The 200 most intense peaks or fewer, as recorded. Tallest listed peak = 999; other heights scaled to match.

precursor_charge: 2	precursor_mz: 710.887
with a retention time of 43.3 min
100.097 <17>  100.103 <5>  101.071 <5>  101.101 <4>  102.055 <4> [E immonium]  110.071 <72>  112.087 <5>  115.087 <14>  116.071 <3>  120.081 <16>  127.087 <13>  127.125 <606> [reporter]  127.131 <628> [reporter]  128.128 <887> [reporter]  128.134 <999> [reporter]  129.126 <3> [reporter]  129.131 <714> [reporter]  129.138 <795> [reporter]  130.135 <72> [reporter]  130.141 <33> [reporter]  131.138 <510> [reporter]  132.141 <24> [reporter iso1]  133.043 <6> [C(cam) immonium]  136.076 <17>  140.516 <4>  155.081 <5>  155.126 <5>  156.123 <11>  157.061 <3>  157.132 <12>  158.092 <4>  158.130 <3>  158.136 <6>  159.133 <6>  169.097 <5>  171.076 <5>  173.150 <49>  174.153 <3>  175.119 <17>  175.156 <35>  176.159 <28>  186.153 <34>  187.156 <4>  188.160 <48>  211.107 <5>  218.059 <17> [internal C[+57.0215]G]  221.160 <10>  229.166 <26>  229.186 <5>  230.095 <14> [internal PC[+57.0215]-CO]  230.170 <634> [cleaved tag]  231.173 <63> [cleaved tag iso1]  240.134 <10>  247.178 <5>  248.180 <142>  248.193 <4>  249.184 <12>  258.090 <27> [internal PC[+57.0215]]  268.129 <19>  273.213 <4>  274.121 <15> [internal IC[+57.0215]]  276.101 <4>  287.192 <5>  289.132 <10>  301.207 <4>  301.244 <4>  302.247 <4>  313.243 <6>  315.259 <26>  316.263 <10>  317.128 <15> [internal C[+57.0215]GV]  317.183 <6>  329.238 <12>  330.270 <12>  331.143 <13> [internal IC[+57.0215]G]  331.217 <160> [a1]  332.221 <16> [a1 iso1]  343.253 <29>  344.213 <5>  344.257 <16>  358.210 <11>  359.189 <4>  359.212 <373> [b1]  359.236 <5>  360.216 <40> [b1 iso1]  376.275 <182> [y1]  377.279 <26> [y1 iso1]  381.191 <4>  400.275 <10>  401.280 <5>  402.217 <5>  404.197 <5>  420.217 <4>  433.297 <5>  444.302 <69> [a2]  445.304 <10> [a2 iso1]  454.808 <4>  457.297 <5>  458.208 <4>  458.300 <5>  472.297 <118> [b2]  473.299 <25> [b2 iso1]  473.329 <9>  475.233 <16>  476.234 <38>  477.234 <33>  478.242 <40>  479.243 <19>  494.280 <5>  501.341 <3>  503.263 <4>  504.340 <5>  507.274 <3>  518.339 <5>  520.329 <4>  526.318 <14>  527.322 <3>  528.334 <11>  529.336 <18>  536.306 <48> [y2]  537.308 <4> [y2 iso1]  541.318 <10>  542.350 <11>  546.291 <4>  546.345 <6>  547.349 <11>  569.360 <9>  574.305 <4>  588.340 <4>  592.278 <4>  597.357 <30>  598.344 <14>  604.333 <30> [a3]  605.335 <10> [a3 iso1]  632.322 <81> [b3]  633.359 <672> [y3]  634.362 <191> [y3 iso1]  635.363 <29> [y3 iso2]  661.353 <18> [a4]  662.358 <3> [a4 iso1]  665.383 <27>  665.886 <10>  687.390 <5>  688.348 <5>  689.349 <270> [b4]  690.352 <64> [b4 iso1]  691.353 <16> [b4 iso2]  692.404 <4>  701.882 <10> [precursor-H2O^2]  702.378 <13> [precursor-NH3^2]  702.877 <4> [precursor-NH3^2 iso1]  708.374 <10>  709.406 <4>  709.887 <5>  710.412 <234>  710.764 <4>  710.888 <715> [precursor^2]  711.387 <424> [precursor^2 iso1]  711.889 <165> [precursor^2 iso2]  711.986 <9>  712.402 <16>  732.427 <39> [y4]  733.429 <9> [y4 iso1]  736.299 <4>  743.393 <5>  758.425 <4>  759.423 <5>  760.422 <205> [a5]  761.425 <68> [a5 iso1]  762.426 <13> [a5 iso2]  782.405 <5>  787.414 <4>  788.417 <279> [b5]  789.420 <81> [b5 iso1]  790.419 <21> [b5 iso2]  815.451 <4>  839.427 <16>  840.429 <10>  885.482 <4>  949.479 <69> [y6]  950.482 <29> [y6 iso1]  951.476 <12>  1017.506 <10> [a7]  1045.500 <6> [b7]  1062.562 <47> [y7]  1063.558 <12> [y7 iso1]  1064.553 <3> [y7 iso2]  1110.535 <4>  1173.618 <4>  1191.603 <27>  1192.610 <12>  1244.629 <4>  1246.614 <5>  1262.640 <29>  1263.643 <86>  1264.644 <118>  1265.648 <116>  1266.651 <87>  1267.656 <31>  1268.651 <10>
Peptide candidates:
1. [+229.1629]-EIC[+57.0215]GVPC[+57.0215]K[+229.1629]: 99%
Formula: C55[13C]8H107N13[15N]2O17S2 | Monoisotopic mass: 1419.7620 Da | Matched intensity: 83% | Cleavages seen: 7 of 7 | Organism: Oreochromis niloticus | Residues the ladder does not order: none

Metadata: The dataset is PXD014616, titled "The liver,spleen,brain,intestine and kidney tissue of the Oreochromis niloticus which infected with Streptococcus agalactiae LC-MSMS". The material is from Oreochromis niloticus niloticus. Sample conditions: fraction: 10. The protease used was trypsin. Recorded with HCD fragmentation (instrument: Q Exactive).